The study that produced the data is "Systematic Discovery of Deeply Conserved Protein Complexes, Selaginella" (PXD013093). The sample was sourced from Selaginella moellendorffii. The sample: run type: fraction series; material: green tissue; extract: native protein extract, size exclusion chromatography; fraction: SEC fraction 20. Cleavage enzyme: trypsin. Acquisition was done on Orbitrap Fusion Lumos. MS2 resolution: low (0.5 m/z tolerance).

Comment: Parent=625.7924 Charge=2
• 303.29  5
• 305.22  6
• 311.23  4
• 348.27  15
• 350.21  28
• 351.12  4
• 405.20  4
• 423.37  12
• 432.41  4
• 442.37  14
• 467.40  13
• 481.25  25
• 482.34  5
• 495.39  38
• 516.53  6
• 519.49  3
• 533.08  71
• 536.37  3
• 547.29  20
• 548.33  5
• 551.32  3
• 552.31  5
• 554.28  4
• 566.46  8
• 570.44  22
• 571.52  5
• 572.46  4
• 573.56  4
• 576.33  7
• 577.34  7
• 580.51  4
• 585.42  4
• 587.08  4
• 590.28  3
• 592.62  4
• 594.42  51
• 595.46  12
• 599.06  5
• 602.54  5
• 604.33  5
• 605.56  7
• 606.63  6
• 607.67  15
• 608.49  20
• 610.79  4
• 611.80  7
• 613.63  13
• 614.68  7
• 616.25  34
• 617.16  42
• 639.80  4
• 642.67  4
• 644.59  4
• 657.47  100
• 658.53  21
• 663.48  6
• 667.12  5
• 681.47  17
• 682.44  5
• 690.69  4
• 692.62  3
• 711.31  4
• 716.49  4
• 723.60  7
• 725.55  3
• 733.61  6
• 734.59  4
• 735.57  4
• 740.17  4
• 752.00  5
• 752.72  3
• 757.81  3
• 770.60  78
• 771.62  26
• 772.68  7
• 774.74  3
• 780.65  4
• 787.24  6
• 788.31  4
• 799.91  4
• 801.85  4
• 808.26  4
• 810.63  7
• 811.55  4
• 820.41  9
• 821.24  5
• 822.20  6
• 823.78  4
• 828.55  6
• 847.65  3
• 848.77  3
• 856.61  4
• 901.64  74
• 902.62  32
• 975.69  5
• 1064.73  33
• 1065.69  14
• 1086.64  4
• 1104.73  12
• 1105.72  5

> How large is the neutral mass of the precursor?
The neutral mass is 1249.570 Da, from (m/z − 1.00728) × 2.

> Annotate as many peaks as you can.
350.21 b3, 351.12 b3+i, 423.37 y3, 442.37 y7-H2O(2+), 481.25 b4, 482.34 b4+i, 533.08 y8(2+), 566.46 a5, 570.44 y4, 571.52 y4+i, 594.42 b5, 595.46 b5+i, 617.16 p-H2O(2+), 657.47 y5, 658.53 y5+i, 663.48 b6-H2O, 681.47 b6, 682.44 b6+i, 770.60 y6, 771.62 y6+i, 828.55 b7, 901.64 y7, 902.62 y7+i, 1064.73 y8, 1065.69 y8+i, 1086.64 b9-H2O, 1104.73 b9, 1105.72 b9+i

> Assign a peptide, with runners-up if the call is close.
{"DAYMLSFFEK": 0.99}